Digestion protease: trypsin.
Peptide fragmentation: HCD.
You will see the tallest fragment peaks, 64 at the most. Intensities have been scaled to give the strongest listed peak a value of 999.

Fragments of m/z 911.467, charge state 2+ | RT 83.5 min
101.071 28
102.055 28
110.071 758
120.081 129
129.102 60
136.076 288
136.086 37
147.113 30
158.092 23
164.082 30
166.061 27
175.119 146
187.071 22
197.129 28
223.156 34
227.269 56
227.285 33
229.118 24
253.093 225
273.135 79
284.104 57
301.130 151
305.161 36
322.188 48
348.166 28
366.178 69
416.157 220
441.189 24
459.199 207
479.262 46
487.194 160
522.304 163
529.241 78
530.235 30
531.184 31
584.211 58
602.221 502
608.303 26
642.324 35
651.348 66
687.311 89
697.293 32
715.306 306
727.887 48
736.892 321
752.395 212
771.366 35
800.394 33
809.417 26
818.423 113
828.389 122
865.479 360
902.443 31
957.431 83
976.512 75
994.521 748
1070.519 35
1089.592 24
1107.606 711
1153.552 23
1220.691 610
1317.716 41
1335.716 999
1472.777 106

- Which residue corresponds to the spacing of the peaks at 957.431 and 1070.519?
  Difference 113.088, in line with leucine or isoleucine (L/I) (residue mass 113.084).

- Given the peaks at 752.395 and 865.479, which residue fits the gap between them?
  Between the peaks lies a gap of 113.084, matching leucine or isoleucine (L/I), for which the residue mass is 113.084.

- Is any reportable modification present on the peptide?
  No, none.

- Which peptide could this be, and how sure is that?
  ADYHDLIELTESLFR
P(correct): 0.90

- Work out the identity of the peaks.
  - y1, 175.119
- y2, 322.188
- y4, 522.304
- y5, 651.348
- y6, 752.395
- y7, 865.479
- y8, 994.521
- y9, 1107.606
- y10, 1220.691
- y11, 1335.716
- y12, 1472.777
- y12^2+, 736.892
- y13^2+, 818.423
- b2, 187.071
- b4, 487.194
- b5, 602.221
- b6, 715.306
- b7, 828.389
- b8, 957.431
- b9, 1070.519
- y1-NH3, 158.092
- y2-NH3, 305.161
- y8-H2O, 976.512
- y9-H2O, 1089.592
- y11-H2O, 1317.716
- y12-H2O^2+, 727.887
- y13-H2O^2+, 809.417
- b5-H2O, 584.211
- b6-H2O, 697.293
- b10-H2O, 1153.552
- a4, 459.199
- a6, 687.311
- a7, 800.394
- precursor-H2O^2+, 902.443
- int DL, 229.118
- int HD, 253.093
- int YH-CO, 273.135
- int YH, 301.130
- int HDL, 366.178
- int DYH, 416.157
- int HDLI, 479.262
- int YHDL, 529.241
- int DYHD, 531.184
- imm(E), 102.055
- imm(H), 110.071
- imm(F), 120.081
- imm(Y), 136.076

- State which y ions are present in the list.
  y1, y2, y4, y5, y6, y7, y8, y9, y10, y11, y12 and y13.

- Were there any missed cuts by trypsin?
  Count: 0.